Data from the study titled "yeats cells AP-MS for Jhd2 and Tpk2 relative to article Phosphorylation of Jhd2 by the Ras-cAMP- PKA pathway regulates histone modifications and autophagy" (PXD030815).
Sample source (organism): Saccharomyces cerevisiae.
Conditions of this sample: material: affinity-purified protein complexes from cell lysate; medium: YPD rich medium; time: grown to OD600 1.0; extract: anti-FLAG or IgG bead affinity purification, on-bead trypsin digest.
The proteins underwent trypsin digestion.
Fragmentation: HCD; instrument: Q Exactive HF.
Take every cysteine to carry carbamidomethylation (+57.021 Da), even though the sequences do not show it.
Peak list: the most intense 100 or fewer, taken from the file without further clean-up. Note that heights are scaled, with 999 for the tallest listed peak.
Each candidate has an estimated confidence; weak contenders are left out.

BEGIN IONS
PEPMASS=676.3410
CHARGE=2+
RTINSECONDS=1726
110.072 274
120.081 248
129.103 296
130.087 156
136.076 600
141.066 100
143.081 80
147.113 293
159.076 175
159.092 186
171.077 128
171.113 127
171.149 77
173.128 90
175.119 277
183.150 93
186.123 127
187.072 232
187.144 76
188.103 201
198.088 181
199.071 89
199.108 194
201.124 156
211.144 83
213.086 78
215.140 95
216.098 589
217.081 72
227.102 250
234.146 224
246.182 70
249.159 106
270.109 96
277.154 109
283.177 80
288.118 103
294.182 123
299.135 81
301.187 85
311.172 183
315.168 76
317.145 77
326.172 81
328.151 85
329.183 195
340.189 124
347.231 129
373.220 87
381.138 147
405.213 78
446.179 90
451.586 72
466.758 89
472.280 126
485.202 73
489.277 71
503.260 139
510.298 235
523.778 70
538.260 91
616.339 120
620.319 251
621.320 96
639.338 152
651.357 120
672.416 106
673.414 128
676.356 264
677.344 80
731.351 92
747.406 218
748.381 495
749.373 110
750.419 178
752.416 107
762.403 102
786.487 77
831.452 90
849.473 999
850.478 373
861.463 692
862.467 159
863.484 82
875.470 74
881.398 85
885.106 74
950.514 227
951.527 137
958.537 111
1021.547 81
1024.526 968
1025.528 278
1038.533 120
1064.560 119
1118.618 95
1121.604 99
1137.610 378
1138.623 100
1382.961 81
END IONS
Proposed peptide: ADTNTPLEYLSK (high)
Mods: none
Intensity explained: 31%
Bond coverage: 10 of 11
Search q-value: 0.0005
Taxon: Saccharomyces cerevisiae
Cleavage: one end was not made by the enzyme
What each peak is: 129.103 y1-H2O+, 130.087 y1-NH3+, 136.076 imm Y, 147.113 y1+, 159.076 a2+, 187.072 b2+, 234.146 y2+, 270.109 b3-H2O+, 288.118 b3+, 299.135 internal TNT-H2O, 317.145 internal TNT, 340.189 internal PLE, 347.231 y3+, 466.758 y8-H2O++, 485.202 b5-H2O+, 510.298 y4+, 523.778 y9-H2O++, 616.339 internal PLEYL, 639.338 y5+, 752.416 y6+, 831.452 y7-H2O+, 849.473 y7+, 850.478 y7+ iso1, 950.514 y8+, 1064.560 y9+